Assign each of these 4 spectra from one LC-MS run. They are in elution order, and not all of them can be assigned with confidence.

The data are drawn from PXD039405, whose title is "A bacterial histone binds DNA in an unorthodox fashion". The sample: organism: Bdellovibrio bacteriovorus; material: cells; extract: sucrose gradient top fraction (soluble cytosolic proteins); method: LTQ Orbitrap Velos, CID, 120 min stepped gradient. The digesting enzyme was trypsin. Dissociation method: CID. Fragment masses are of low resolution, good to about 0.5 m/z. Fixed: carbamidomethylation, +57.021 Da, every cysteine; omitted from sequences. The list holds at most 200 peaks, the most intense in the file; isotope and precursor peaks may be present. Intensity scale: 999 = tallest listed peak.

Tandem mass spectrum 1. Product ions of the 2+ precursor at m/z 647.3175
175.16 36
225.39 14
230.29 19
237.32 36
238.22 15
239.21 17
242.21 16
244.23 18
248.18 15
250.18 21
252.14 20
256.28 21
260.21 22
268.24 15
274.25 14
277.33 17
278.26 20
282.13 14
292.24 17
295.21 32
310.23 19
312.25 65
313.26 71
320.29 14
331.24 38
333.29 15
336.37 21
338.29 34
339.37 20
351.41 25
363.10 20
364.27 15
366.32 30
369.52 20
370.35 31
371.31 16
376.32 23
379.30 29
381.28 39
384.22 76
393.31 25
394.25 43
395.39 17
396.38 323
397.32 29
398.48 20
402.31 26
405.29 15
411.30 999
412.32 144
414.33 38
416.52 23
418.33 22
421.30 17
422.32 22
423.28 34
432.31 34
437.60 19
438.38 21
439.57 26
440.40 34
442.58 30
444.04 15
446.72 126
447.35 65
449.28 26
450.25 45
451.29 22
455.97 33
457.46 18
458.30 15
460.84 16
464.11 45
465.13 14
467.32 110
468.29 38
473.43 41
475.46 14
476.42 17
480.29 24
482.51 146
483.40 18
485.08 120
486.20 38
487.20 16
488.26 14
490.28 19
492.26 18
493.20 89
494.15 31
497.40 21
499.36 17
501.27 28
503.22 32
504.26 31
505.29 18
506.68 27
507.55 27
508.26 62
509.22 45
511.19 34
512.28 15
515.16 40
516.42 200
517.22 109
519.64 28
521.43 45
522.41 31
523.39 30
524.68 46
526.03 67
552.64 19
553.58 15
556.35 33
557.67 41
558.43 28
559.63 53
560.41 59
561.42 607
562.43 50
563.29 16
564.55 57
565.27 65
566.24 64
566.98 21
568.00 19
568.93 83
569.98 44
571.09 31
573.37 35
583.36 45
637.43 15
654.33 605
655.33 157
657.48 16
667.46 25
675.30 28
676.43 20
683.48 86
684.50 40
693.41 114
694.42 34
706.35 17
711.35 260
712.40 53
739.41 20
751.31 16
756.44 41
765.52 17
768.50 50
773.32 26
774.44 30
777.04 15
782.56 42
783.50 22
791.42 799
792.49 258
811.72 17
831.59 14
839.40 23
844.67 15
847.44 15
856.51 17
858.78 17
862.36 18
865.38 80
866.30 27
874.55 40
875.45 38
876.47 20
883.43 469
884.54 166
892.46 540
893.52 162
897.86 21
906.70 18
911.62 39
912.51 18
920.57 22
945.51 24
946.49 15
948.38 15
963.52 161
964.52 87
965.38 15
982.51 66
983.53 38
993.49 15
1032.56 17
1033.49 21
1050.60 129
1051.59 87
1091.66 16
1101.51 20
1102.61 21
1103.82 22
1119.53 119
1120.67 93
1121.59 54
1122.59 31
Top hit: TAASATHAGDVHR (near certain)
Mods: none | Theoretical neutral mass: 1292.6222 Da | Bonds covered: 10 of 12 | Protein: DUF429 domain-containing protein (B9G79_13470, A0A1Z3NAM9) | Residues: 31-43 | Neutral mass: 1292.620 Da
Peak assignments: 175.16 -> y(1), 295.21 -> y(2)-NH3, 312.25 -> y(2), 313.26 -> b(4)-H2O, 331.24 -> b(4), 384.22 -> b(5)-H2O, 394.25 -> y(3)-NH3, 396.38 -> y(7)^2, 402.31 -> b(5), 411.30 -> y(3), 412.32 -> y(3) iso1, 446.72 -> y(8)^2, 482.51 -> y(9)^2, 503.22 -> b(6), 508.26 -> y(4)-H2O, 561.42 -> y(11)^2, 565.27 -> y(5)-H2O, 583.36 -> y(5), 654.33 -> y(6), 655.33 -> y(6) iso1, 693.41 -> b(8)-H2O, 694.42 -> b(8)-H2O iso1, 711.35 -> b(8), 712.40 -> b(8) iso1, 791.42 -> y(7), 792.49 -> y(7) iso1, 865.38 -> b(10)-H2O, 866.30 -> b(10)-H2O iso1, 883.43 -> b(10), 884.54 -> b(10) iso1, 892.46 -> y(8), 893.52 -> y(8) iso1, 945.51 -> y(9)-H2O, 963.52 -> y(9), 982.51 -> b(11), 983.53 -> b(11) iso1, 1033.49 -> y(10)-NH3, 1050.60 -> y(10), 1051.59 -> y(10) iso1, 1101.51 -> b(12)-H2O, 1119.53 -> b(12), 1120.67 -> b(12) iso1

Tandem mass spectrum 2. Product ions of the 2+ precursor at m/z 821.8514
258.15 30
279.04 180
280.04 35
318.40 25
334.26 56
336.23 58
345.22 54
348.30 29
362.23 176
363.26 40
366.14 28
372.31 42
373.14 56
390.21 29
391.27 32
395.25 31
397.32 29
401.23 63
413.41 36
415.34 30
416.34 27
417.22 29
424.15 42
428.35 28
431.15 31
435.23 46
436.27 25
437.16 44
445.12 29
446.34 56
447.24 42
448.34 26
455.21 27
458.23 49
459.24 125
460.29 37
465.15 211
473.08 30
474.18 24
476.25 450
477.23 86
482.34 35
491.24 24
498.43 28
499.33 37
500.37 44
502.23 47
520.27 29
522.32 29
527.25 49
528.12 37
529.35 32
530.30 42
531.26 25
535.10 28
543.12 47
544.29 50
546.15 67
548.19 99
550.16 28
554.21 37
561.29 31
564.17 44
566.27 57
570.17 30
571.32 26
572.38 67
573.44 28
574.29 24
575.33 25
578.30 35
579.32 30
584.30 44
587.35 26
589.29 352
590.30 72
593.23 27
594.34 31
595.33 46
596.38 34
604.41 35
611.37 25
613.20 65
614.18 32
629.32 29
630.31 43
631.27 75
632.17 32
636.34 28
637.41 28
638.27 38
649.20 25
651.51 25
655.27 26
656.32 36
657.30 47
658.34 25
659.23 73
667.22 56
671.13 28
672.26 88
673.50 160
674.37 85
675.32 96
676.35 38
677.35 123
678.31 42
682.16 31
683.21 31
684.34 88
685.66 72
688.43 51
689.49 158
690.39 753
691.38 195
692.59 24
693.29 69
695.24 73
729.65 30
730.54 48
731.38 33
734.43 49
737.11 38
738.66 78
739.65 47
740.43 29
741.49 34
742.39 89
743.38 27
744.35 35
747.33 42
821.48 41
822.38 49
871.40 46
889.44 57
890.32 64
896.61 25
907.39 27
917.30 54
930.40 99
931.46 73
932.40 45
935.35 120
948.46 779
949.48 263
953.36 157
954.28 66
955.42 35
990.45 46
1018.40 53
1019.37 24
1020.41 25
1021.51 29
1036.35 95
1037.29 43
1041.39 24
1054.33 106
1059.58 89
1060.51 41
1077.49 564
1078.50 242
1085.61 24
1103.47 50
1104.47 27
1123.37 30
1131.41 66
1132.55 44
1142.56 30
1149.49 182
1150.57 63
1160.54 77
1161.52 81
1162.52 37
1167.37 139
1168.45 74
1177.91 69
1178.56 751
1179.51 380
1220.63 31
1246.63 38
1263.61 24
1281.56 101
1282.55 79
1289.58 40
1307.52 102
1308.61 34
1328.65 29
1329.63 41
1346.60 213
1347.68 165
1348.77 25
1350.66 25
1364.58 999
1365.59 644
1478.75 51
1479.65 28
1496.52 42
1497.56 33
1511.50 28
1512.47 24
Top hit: MM[+15.9949]GETEEETLNSQK (likely); else M[+15.9949]MGETEEETLNSQK (long shot)
Localization is not certain.
Protein: Chaperone protein HtpG (htpG, P61184) | Residues: 212-225 | Neutral mass: 1641.688 Da
Peak assignments (top candidate): 258.15 -> y(2)-NH3, 279.04 -> b(2), 345.22 -> y(3)-NH3, 362.23 -> y(3), 363.26 -> y(3) iso1, 437.16 -> a(4), 458.23 -> y(4)-H2O, 459.24 -> y(4)-NH3, 460.29 -> y(4)-NH3 iso1, 465.15 -> b(4), 476.25 -> y(4), 477.23 -> y(4) iso1, 548.19 -> b(5)-H2O, 566.27 -> b(5), 589.29 -> y(5), 590.30 -> y(5) iso1, 667.22 -> a(6), 677.35 -> b(6)-H2O, 678.31 -> b(6)-H2O iso1, 690.39 -> y(6), 691.38 -> y(6) iso1, 695.24 -> b(6), 930.40 -> y(8)-H2O, 935.35 -> b(8)-H2O, 948.46 -> y(8), 949.48 -> y(8) iso1, 953.36 -> b(8), 954.28 -> b(8) iso1, 1036.35 -> b(9)-H2O, 1037.29 -> b(9)-H2O iso1, 1054.33 -> b(9), 1059.58 -> y(9)-H2O, 1077.49 -> y(9), 1078.50 -> y(9) iso1, 1149.49 -> b(10)-H2O, 1150.57 -> b(10)-H2O iso1, 1160.54 -> y(10)-H2O, 1161.52 -> y(10)-NH3, 1162.52 -> y(10)-NH3 iso1, 1167.37 -> b(10), 1168.45 -> b(10) iso1, 1178.56 -> y(10), 1179.51 -> y(10) iso1, 1281.56 -> b(11), 1282.55 -> b(11) iso1, 1289.58 -> y(11)-H2O, 1307.52 -> y(11), 1308.61 -> y(11) iso1, 1346.60 -> y(12)-H2O, 1347.68 -> y(12)-H2O iso1, 1364.58 -> y(12), 1365.59 -> y(12) iso1, 1496.52 -> b(13), 1497.56 -> b(13) iso1

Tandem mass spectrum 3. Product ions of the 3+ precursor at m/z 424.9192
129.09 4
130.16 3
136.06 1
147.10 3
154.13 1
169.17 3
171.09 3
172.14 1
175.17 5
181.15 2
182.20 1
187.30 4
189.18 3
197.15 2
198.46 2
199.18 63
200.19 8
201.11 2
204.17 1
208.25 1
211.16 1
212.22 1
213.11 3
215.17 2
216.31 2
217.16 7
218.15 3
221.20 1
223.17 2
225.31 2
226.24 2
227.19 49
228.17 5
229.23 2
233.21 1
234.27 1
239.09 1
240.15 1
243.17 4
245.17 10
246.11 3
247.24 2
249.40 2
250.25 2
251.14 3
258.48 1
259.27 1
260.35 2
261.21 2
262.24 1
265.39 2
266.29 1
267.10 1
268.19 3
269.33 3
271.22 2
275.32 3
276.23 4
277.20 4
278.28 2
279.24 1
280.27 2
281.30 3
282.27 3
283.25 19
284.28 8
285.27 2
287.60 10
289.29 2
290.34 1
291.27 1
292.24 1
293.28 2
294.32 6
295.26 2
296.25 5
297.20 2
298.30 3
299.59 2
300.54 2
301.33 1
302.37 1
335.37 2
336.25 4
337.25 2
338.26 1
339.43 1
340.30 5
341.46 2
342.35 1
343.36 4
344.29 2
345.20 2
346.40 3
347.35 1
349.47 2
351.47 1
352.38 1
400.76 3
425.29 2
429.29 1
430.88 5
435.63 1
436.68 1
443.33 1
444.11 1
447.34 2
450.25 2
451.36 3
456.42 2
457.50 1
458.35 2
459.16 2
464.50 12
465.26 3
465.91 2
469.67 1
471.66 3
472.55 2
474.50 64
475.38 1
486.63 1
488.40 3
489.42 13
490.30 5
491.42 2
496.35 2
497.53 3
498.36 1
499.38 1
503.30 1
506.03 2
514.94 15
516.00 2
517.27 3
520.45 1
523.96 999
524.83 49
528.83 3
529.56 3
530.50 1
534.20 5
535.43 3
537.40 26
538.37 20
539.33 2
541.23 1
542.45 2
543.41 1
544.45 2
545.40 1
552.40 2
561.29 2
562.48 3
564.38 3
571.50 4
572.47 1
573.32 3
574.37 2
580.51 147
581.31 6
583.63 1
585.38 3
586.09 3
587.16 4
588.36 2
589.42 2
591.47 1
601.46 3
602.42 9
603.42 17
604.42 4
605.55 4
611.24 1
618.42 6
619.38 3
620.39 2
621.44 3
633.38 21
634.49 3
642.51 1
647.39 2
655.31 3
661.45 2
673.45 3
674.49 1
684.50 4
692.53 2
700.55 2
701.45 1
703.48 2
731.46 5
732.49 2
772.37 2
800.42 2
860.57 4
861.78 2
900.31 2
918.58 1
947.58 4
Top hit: IIVSELEDVKK (very likely)
Mods: none | Theoretical neutral mass: 1271.7337 Da | Bonds covered: 3 of 10 | Protein: DNA gyrase subunit A (gyrA, Q6MRR7) | Residues: 468-478 | Neutral mass: 1271.736 Da
Peak assignments: 199.18 -> a(2), 227.19 -> b(2), 474.50 -> y(8)^2, 523.96 -> y(9)^2, 580.51 -> y(10)^2

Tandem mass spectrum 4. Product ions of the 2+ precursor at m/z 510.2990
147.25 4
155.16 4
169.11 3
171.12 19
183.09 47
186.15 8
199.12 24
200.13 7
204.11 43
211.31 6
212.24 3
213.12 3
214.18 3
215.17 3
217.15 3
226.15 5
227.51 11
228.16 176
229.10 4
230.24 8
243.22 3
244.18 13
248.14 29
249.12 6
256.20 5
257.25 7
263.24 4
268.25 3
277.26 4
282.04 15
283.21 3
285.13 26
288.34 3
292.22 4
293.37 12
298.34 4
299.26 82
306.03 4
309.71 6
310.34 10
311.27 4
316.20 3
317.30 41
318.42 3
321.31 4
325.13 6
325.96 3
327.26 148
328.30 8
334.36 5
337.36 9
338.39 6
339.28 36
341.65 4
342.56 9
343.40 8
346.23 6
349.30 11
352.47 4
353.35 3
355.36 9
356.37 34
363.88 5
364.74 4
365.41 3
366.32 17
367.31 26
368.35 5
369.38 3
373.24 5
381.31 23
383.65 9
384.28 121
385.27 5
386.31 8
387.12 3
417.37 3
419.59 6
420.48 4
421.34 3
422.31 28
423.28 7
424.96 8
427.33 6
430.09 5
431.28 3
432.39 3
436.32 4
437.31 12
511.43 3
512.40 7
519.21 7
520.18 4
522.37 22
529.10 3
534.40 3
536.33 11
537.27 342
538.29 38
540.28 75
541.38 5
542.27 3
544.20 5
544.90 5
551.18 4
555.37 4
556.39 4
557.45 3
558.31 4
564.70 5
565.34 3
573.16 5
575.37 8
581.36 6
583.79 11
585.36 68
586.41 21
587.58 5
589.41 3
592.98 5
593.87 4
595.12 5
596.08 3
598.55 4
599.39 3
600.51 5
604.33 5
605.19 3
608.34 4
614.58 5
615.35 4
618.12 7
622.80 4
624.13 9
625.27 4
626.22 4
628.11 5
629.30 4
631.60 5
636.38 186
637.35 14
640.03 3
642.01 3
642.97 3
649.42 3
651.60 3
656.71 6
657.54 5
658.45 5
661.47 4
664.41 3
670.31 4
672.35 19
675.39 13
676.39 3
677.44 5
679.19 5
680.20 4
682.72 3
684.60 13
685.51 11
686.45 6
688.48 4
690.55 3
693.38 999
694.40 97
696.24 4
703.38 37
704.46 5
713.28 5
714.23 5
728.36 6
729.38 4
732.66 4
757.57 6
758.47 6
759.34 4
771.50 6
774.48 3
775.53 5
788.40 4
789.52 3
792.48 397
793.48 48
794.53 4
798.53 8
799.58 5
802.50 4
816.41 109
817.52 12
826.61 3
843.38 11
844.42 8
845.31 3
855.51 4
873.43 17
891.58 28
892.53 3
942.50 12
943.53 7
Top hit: GAVVGVGYLGK (near certain)
Mods: none | Theoretical neutral mass: 1018.5811 Da | Bonds covered: 8 of 10 | Protein: Oxidoreductase family protein (Bd1496, Q6MMX6) | Residues: 7-17 | Neutral mass: 1018.583 Da
Peak assignments: 204.11 -> y(2), 228.16 -> b(3), 299.26 -> a(4) or y(3)-H2O, 317.30 -> y(3), 327.26 -> b(4), 384.28 -> b(5), 385.27 -> b(5) iso1, 522.37 -> b(7)-H2O, 537.27 -> y(5), 538.29 -> y(5) iso1, 540.28 -> b(7), 541.38 -> b(7) iso1, 636.38 -> y(6), 637.35 -> y(6) iso1, 693.38 -> y(7), 694.40 -> y(7) iso1, 703.38 -> b(8), 704.46 -> b(8) iso1, 792.48 -> y(8), 793.48 -> y(8) iso1, 816.41 -> b(9), 817.52 -> b(9) iso1, 891.58 -> y(9), 892.53 -> y(9) iso1